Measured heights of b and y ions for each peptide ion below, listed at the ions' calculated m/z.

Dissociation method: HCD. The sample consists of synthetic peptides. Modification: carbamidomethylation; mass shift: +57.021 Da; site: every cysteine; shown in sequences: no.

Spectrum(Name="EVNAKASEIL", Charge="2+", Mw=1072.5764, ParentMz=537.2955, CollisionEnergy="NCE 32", mz_values=[132.102,229.118,245.186,343.161,414.198,415.206,542.293,613.330,660.393,700.362,731.430,829.405,845.473,942.489], intensity_values=[100,17,27,11,12,4,6,13,12,9,10,71,35,15], ann=["y1","b2","y2","b3","b4","b8²⁺","b5","b6","y6","b7","y7","b8","y8","b9"])

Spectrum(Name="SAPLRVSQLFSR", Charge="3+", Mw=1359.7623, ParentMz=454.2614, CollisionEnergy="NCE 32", mz_values=[159.076,175.119,205.113,262.151,409.219,496.785,522.303,553.327,593.833,601.854,637.372,650.362,737.394,836.462], intensity_values=[14,8,1,7,24,7,12,28,7,100,1,2,3,3], ann=["b2","y1","y3²⁺","y2","y3","y8²⁺","y4","y9²⁺","b11²⁺","y10²⁺","y11²⁺","y5","y6","y7"])

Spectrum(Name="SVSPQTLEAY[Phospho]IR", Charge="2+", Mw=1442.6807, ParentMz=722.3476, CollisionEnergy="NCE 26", mz_values=[175.119,187.108,274.140,288.203,531.233,537.255,585.781,600.299,602.270,629.297,731.312,844.396,945.444,1073.503,1170.555,1257.588], intensity_values=[1,6,5,2,3,2,100,1,8,51,10,9,12,1,10,5], ann=["y1","b2","b3","y2","y3","y8²⁺","y9²⁺","b6","y4","y10²⁺","y5","y6","y7","y8","y9","y10"])

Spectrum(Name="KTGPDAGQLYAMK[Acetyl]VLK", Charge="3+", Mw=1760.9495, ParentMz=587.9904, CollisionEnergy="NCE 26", mz_values=[147.113,230.150,260.197,285.648,314.158,330.709,359.265,366.228,378.188,434.730,447.760,499.251,504.302,516.261,529.371,551.780,570.288,627.310,660.411,702.353,731.448,751.887,755.368,766.911,868.452,894.512,1007.596,1031.516,1102.553], intensity_values=[10,1,7,1,5,4,6,8,12,11,20,5,4,5,15,3,10,11,43,5,100,2,70,1,54,88,21,6,3], ann=["y1","b2","y2","b6²⁺","b7²⁺","y5²⁺","y3","y6²⁺","b8²⁺","b9²⁺","y7²⁺","b5","y8²⁺","b10²⁺","y4","b11²⁺","b6","b7","y5","b13²⁺","y6","b14²⁺","b8","y14²⁺","b9","y7","y8","b10","b11"])

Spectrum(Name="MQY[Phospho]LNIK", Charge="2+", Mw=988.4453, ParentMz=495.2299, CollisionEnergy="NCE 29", mz_values=[147.113,260.106,260.197,374.240,429.710,487.324,503.136,616.220,730.354,843.347,858.412], intensity_values=[18,24,11,11,14,15,12,5,100,2,44], ann=["y1","b2","y2","y3","y6²⁺","y4","b3","b4","y5","b6","y6"])

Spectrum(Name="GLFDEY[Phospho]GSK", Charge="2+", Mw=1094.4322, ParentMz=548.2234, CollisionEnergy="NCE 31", mz_values=[147.113,171.113,234.145,291.166,318.181,463.171,519.713,534.196,663.239,778.266,925.334], intensity_values=[9,24,3,13,3,33,1,24,38,100,93], ann=["y1","b2","y2","y3","b3","y7²⁺","y8²⁺","y4","y5","y6","y7"])

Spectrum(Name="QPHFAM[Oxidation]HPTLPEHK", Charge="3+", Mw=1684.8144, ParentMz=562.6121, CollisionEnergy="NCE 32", mz_values=[147.113,284.172,411.229,413.214,479.759,510.267,553.277,588.785,623.351,662.329,724.399,730.859,770.362,821.452,865.377], intensity_values=[33,55,100,3,3,77,5,5,30,15,32,30,9,68,3], ann=["y1","y2","y7²⁺","y3","y8²⁺","y4","y9²⁺","b10²⁺","y5","y11²⁺","y6","y12²⁺","b13²⁺","y7","b7"])

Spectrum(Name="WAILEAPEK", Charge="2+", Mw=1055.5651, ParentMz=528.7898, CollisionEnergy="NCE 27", mz_values=[147.113,258.124,276.155,371.208,373.208,400.232,444.245,484.292,573.288,686.372,799.456,870.493], intensity_values=[4,83,1,18,34,4,30,2,28,69,100,51], ann=["y1","b2","y2","b3","y3","y7²⁺","y4","b4","y5","y6","y7","y8"])

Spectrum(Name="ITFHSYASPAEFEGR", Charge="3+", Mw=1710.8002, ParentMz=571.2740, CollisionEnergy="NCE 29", mz_values=[175.119,215.139,232.140,254.629,361.183,403.196,410.703,446.712,454.219,499.266,502.745,508.251,538.264,586.298,602.785,637.294,675.807,676.320,708.331,749.362,799.865,805.384,820.399,892.416,907.431,963.453,1075.521,1204.563,1213.548], intensity_values=[5,5,22,3,24,100,2,9,4,6,9,51,2,8,2,69,2,2,56,9,3,46,19,5,28,2,5,3,1], ann=["y1","b2","y2","y4²⁺","y3","y7²⁺","b7²⁺","y8²⁺","b8²⁺","b4","b9²⁺","y4","b10²⁺","b5","b11²⁺","y5","y12²⁺","b12²⁺","y6","b6","y14²⁺","y7","b7","y8","b8","y9","b10","b11","y11"])

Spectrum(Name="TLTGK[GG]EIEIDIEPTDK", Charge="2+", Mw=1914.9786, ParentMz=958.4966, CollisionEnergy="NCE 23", mz_values=[147.113,215.139,262.140,316.187,363.187,460.240,530.264,589.283,615.346,702.367,744.389,772.396,800.907,817.394,851.431,857.473,885.444,930.478,986.515,1059.520,1099.599,1172.604,1214.626,1301.647,1327.710,1456.753,1600.806,1701.854], intensity_values=[5,10,4,4,4,100,5,36,31,19,23,14,29,43,95,31,6,37,17,46,29,30,13,37,19,34,8,3], ann=["y1","b2","y2","b3","y3","y4","y9²⁺","y5","b5","y6","b6","y12²⁺","y13²⁺","y7","y14²⁺","b7","b15²⁺","y8","b8","y9","b9","y10","b10","y11","b11","b12","y13","y14"])

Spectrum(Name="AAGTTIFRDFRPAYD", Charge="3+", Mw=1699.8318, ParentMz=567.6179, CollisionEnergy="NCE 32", mz_values=[134.045,143.081,200.103,297.108,465.198,593.786,650.328,700.852,751.375,768.367,779.886,815.405,883.394], intensity_values=[1,16,2,2,3,4,6,16,10,13,100,27,1], ann=["y1","b2","b3","y2","y4","y9²⁺","y10²⁺","y11²⁺","y12²⁺","y6","y13²⁺","y14²⁺","y7"])

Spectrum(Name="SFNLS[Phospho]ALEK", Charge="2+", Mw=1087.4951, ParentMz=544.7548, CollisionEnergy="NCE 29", mz_values=[147.113,235.108,276.155,349.151,389.239,427.705,460.277,627.275,854.402], intensity_values=[45,100,11,29,17,10,31,43,86], ann=["y1","b2","y2","b3","y3","y7²⁺","y4","y5","y7"])

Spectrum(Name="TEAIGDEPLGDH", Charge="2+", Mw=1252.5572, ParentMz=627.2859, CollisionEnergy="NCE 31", mz_values=[156.077,231.098,271.104,302.135,328.125,415.219,441.209,476.722,512.241,538.262,667.305,782.332,839.353,952.437,1023.474], intensity_values=[7,90,6,98,15,5,4,5,6,39,17,13,100,33,40], ann=["y1","b2","y2","b3","y3","b4","y4","y9²⁺","y10²⁺","y5","y6","y7","y8","y9","y10"])